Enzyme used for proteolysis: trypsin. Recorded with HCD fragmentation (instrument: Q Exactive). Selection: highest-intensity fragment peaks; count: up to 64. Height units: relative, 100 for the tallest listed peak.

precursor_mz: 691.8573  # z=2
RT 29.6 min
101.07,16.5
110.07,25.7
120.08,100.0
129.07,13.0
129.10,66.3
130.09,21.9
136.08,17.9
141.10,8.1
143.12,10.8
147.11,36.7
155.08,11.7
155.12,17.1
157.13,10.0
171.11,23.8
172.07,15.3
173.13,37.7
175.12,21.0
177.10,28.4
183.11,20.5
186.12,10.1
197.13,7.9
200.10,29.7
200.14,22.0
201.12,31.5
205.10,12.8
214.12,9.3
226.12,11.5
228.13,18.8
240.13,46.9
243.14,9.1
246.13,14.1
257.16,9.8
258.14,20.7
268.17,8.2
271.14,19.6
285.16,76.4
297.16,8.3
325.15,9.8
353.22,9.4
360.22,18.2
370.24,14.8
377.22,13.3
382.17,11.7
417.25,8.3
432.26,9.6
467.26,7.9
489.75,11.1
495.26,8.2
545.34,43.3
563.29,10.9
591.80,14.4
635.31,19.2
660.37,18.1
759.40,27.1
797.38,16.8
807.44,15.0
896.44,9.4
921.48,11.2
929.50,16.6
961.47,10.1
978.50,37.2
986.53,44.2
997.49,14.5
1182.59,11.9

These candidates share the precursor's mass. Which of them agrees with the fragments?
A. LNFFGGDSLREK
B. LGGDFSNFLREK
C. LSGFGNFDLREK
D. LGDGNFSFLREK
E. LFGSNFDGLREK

C.

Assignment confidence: 0.99
Fragment matches: 120.08 (Imm-F), 129.10 (y(1)-H2O), 240.13 (b(3)-H2O), 545.34 (y(4)), 173.13 (a(2)), 978.50 (y(8)), 147.11 (y(1)), 201.12 (b(2)), 177.10 (internal GF-CO), 130.09 (y(1)-NH3), 258.14 (b(3)), 183.11 (b(2)-H2O), 635.31 (y(11) 2+), 660.37 (y(5)), 172.07 (internal GN), 807.44 (y(6)), 591.80 (y(10) 2+), 205.10 (internal GF), 1182.59 (y(10)), 921.48 (y(7)), 489.75 (y(8) 2+), 563.29 (y(9) 2+), 961.47 (y(8)-NH3), 432.26 (y(3))
Likely interfering peptide: GAAALTVSETTFGR (2+, m/z 690.86): 129.07 (b(2)), 175.12 (y(1)), 200.10 (b(3)), 271.14 (b(4)), 797.38 (y(7)), 896.44 (y(8)), 997.49 (y(9))